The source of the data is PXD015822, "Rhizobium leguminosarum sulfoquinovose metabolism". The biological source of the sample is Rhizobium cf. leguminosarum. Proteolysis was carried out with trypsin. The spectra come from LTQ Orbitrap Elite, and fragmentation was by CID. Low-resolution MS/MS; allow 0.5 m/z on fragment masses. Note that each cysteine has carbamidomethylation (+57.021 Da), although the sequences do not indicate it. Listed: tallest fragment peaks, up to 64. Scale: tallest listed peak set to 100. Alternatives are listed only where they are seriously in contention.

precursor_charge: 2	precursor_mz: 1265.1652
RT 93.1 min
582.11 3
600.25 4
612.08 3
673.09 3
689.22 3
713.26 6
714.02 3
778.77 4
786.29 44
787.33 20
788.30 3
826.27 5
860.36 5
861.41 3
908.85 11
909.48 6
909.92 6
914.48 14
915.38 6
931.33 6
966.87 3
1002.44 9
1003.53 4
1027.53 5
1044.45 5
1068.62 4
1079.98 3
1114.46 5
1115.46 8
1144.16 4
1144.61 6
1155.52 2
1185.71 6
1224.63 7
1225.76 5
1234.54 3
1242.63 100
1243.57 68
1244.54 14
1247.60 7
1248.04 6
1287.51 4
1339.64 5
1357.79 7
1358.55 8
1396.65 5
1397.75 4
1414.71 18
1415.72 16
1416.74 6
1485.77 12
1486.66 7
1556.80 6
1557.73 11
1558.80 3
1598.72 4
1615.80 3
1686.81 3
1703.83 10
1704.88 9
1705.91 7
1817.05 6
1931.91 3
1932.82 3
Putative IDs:
- LEEIIDIFAAGN(+0.98)GASIKPGTQIDR, 99%
Calculated mass: 2528.3122 Da; Mass error: +1.4 ppm; Share of listed intensity explained: 76%; Bond coverage: 15 of 23; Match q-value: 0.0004; Protein match: NADH-quinone oxidoreductase subunit E (HLI17_07265, A0A7Y2R2H1); Protein positions: 165-188; Neutral mass: 2528.316 Da
Annotated peaks:
* 689.22 = y6
* 713.26 = b6
* 786.29 = y7
* 787.33 = y7 13C
* 908.85 = y18^2
* 914.48 = y8
* 915.38 = y8 13C
* 1027.53 = y9
* 1044.45 = b9
* 1114.46 = y10
* 1115.46 = b10
* 1144.16 = y22^2
* 1144.61 = a11
* 1185.71 = y11
* 1224.63 = y12-H2O
* 1225.76 = y12-H2O 13C
* 1242.63 = y12
* 1243.57 = y12 13C
* 1287.51 = b12
* 1339.64 = y13-H2O
* 1357.79 = y13
* 1396.65 = y14-H2O
* 1414.71 = y14
* 1415.72 = b14
* 1416.74 = b14 13C
* 1485.77 = y15
* 1486.66 = y15 13C
* 1556.80 = y16
* 1598.72 = b16-NH3
* 1615.80 = b16
* 1686.81 = y17-NH3
* 1703.83 = y17
* 1704.88 = y17 13C
* 1817.05 = y18
* 1931.91 = y19
* 1932.82 = y19 13C